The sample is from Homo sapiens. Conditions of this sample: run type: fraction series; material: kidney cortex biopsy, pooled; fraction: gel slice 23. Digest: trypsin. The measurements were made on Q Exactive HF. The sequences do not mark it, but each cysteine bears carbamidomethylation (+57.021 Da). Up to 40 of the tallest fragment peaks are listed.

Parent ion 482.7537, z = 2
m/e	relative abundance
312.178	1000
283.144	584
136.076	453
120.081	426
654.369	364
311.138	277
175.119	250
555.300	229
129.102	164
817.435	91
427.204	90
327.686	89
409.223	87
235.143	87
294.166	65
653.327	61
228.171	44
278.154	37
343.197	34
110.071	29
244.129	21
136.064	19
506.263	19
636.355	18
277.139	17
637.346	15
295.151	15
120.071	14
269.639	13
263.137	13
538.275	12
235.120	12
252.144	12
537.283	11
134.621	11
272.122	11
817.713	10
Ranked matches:
#1 FYVKDHR | 0.99
Mods: none
Molecular formula: C45H65N13O11
Calculated mass: 963.4926 Da
Mass error: +0.2 ppm
Matched intensity: 94%
Cleavages seen: 6 of 6
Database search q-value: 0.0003
Species: Homo sapiens
Precursor neutral mass: 963.493 Da
Stretches of unproven order: none
Fragment annotation: y1+ +R = 175.119, y2+ +H = 312.178, y3+ +D = 427.204, y4+ +K = 555.300, y4++ = 278.154, y5+ +V = 654.369, y5++ = 327.686, y6+ +Y = 817.435, y6++ = 409.223, b2+ +FY = 311.138, b5+ +VKD = 653.327, y2-H2O+ = 294.166, y2-NH3+ = 295.151, y4-H2O+ = 537.283, y4-NH3+ = 538.275, y4-NH3++ = 269.639, y5-H2O+ = 636.355, y5-NH3+ = 637.346, a2+ = 283.144, int VK = 228.171, int YV-CO = 235.143, int KD = 244.129, int YV = 263.137, int VKD = 343.197, int YVKD = 506.263, imm. H = 110.071, imm. F = 120.081, imm. Y = 136.076